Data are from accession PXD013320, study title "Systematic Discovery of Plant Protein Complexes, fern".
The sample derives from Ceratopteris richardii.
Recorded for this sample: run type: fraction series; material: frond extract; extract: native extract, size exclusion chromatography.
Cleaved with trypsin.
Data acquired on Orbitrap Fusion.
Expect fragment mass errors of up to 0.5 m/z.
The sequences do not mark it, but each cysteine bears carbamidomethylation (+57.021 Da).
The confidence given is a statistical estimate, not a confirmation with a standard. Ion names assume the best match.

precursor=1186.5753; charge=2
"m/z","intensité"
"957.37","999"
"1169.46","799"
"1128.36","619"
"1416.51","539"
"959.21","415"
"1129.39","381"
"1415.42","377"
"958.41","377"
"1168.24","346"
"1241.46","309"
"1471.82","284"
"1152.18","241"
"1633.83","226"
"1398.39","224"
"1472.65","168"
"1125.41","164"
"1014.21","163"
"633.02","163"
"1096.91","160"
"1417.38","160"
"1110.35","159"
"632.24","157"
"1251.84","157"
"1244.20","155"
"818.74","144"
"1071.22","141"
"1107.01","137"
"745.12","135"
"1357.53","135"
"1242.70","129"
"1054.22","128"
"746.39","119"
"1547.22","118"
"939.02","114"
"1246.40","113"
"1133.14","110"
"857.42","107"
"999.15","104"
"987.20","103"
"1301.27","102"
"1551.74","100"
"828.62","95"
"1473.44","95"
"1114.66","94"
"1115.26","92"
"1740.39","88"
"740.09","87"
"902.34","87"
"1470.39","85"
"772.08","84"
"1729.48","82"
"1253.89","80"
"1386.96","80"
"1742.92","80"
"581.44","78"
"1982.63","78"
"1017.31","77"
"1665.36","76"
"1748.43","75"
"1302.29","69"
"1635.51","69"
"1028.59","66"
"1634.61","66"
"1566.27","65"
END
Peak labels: 632.24 y6 | 745.12 y7 +L | 957.37 y9 +PD | 1071.22 y10 +N | 1128.36 y11 +G | 1241.46 y12 +L | 1470.39 y14 +DN | 1633.83 y15 +Y | 902.34 b7 | 1017.31 b8 +D | 1244.20 b10 +NL | 1301.27 b11 +G | 1415.42 b12 +N | 1110.35 y11-H2O | 999.15 b8-H2O | 1398.39 b12-NH3 | 958.41 y9 M+1 | 1129.39 y11 M+1 | 1302.29 b11 M+1
Ranked matches:
- IYDYALYDNLGNPDLSADLAR (highly likely, 90%)
Calculated mass: 2371.1332 Da
Precursor mass error: +1.2 ppm
Bond coverage: 9 of 20
Protein: Lipoxygenase (KP509_07G087700, A0A8T2UK21)
Position in protein: 184-204
Species: Ceratopteris richardii
Residues whose order the peaks leave open: I1-L6, P13-D14, S16-R21